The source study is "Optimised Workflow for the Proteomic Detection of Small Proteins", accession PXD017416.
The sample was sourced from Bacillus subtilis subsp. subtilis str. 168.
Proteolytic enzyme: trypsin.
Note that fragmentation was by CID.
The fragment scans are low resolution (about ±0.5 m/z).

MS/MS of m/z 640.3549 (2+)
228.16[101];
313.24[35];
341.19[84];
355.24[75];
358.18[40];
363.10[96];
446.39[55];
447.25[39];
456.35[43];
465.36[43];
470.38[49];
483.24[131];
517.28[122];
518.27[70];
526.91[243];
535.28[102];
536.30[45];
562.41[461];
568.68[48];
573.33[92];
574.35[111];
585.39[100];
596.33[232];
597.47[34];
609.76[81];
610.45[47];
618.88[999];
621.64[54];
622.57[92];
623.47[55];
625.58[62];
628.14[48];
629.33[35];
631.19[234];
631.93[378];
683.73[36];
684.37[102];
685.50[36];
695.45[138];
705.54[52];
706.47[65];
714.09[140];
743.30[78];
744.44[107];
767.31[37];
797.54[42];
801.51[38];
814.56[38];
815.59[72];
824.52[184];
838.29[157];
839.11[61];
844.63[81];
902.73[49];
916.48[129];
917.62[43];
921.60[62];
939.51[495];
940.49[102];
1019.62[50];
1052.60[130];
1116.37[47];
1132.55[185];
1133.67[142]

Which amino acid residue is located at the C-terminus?
Lysine, K.

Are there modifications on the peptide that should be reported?
Yes. To be listed: carbamylation on the N-terminus.

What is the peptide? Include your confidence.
{"[Carbamyl]-IAIDEVIQAHK": "85%"}

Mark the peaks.
- 939.51: y8+
- 562.41: y10++
- 526.91: y9++
- 631.19: precursor-H2O++
- 596.33: y5+
- 824.52: y7+
- 1133.67: b10+
- 695.45: y6+
- 483.24: y4+
- 1052.60: y9+
- 940.49: y8+ isotope
- 684.37: b6+
- 228.16: b2+
- 585.39: b5+
- 341.19: b3+
- 355.24: y3+
- 921.60: y8-H2O+
- 470.38: y8++
- 465.36: y4-H2O+
- 456.35: b4+
- 797.54: b7+
- 685.50: b6+ isotope
- 313.24: a3+
- 597.47: y5+ isotope

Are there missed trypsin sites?
Missed sites: 0.

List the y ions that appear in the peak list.
y3, y4, y5, y6, y7, y8, y9 and y10.